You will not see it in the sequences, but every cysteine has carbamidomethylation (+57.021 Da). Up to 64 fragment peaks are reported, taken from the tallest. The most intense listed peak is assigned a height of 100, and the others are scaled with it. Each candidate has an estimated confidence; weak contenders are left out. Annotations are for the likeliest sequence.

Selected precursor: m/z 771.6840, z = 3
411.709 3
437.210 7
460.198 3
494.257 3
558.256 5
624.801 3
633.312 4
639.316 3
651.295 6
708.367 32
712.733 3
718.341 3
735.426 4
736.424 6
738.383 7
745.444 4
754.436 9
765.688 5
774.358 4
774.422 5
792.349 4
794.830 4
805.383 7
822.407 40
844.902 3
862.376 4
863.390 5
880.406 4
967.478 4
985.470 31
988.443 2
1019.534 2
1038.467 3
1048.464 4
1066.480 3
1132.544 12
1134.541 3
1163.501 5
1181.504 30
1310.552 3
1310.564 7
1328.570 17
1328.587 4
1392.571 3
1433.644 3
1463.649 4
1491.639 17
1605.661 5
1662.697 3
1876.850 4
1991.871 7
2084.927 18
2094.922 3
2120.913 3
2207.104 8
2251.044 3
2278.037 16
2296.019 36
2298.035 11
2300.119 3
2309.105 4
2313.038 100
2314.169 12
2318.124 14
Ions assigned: y3 +DFR at 437.210 | y5 +GK(hib) at 708.367 | y6 +N at 822.407 | y6^2+ at 411.709 | y7 +Y at 985.470 | y8 +F at 1132.544 | y10 +WD at 1433.644 | y13^2+ +PSA at 844.902 | y16 +VCH at 2084.927 | b8 at 880.406 | b9 +W at 1066.480 | b10 +D at 1181.504 | b11 +F at 1328.570 | b12 +Y at 1491.639 | b13 +N at 1605.661 | b14 +G at 1662.697 | b15 +K(hib) at 1876.850 | b16 +D at 1991.871 | y6-NH3 at 805.383 | y7-H2O at 967.478 | y8-NH3^2+ at 558.256 | b8-H2O at 862.376 | b9-H2O at 1048.464 | b10-H2O at 1163.501 | b11-H2O at 1310.564 | b13-NH3^2+ at 794.830 | b17-H2O at 2120.913 | a12 at 1463.649 | prec-H2O^3+ at 765.688 | prec at 2313.038
Sequence: EVVCHPSAWDFYNGK(hib)DFR (0.90)
PTMs: hydroxyisobutyrylation on K15
Monoisotopic mass: 2312.0321 Da
Mass error: -0.8 ppm
Share of listed intensity explained: 66%
Bonds covered: 11 of 17
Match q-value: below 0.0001
Source protein: Angiotensin-converting enzyme (Ace, P09470)
Protein positions: 959-976
Species: Mus musculus
Observed mass: 2312.030 Da

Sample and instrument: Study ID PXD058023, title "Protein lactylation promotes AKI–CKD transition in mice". The origin of the sample is Mus musculus. The sample: material: kidney. Enzymatic digestion was performed using trypsin. Instrument = timsTOF Pro. Peaks come from MaxQuant's processed lists, in which most multiply charged fragments are given as 1+.